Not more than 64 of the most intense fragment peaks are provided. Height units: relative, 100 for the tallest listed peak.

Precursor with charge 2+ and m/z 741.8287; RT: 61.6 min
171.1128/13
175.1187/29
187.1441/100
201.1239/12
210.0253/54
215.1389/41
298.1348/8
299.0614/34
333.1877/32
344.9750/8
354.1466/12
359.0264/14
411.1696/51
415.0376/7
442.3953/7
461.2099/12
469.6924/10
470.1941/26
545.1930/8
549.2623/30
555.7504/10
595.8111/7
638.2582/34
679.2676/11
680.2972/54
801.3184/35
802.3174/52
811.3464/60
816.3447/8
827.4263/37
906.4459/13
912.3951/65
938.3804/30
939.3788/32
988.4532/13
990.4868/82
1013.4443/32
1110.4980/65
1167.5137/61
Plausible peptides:
  SDLGPTTMMSEGTR [very high, 99%]
Formula: C58H99N17O24S2; Monoisotopic mass: 1481.6490 Da; Precursor mass error: -4.2 ppm; Share of listed intensity explained: 37%; Backbone bonds with an ion: 9 of 13; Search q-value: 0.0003; Species: Salmo salar; Measured neutral mass: 1481.643 Da; Residues whose order the peaks leave open: S1-L3, S10-E11, G12-T13
Fragment assignments: y1 +R at 175.1187; y3 +GT at 333.1877; y5 +SE at 549.2623; y6 +M at 680.2972; y7 +M at 811.3464; y8 +T at 912.3951; y9 +T at 1013.4443; y10 +P at 1110.4980; y10^2+ at 555.7504; y11 +G at 1167.5137; b3-H2O at 298.1348

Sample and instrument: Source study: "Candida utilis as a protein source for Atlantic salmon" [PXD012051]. Source organism: Salmo salar. Conditions of this sample: material: blood plasma. Digestion: trypsin. The instrument used was Q Exactive.